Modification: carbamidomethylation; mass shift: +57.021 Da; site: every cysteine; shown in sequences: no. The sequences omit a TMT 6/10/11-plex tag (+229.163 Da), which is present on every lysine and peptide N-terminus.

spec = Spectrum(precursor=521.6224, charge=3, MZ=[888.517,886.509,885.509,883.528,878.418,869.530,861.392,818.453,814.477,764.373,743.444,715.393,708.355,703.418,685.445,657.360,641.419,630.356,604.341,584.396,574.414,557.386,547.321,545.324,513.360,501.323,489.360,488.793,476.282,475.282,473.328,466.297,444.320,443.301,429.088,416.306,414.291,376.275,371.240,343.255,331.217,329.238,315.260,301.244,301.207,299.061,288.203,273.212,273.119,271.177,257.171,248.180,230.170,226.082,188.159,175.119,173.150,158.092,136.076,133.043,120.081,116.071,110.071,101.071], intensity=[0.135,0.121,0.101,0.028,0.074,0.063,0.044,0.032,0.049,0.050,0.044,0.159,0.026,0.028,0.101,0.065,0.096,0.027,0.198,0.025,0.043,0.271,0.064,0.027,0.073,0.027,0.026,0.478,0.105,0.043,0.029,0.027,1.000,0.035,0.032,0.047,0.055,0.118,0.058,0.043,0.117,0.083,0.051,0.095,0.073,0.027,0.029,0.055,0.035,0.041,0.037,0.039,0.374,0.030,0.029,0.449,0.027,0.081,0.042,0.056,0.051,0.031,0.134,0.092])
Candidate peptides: {"TLIQNCGASTIR": "high"}
Mods: only the fixed ones
Formula: C62[13C]4H116N19[15N]O21S
Theoretical neutral mass: 1561.8449 Da
Error: +0.3 ppm
Bonds covered: 9 of 11
Source protein: T-complex protein 1 subunit gamma (Cct3, Q6P502)
Position in protein: 450-461
Taxon: Rattus norvegicus
Precursor neutral mass: 1561.845 Da
Matched peaks: 175.119 [y(1)+] | 230.170 [tag ion] | 557.386 [b(3)+] | 604.341 [y(6)+] | 331.217 [b(1)+] | 476.282 [y(4)+] | 685.445 [b(4)+] | 101.071 [immonium Q] | 158.092 [y(1)-NH3+] | 878.418 [y(8)+] | 547.321 [y(5)+] | 371.240 [y(3)-H2O+] | 133.043 [immonium C(cam)] | 764.373 [y(7)+] | 416.306 [a(2)+] | 861.392 [y(8)-NH3+] | 271.177 [y(2)-NH3+] | 288.203 [y(2)+]

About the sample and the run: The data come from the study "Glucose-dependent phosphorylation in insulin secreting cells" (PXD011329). Organism: Rattus norvegicus. RIPA lysis, TCEP reduction, iodoacetamide alkylation, methanol/chloroform precipitation, trypsin/LysC digestion, TMT10plex labelling and pooling, TiO2 phosphopeptide enrichment; nano RP-LC MS/MS on an LTQ Orbitrap Elite with C18 PepMap columns. Experimental condition: strain: INS-1E; material: cell lysate; medium: Krebs-Ringer bicarbonate HEPES buffer; multiplexed conditions: high glucose 16.7 mM and low glucose 2.5 mM at 5, 30 and 60 min. The protein sample was treated with trypsin for digestion. The mass spectrometer was LTQ Orbitrap Elite.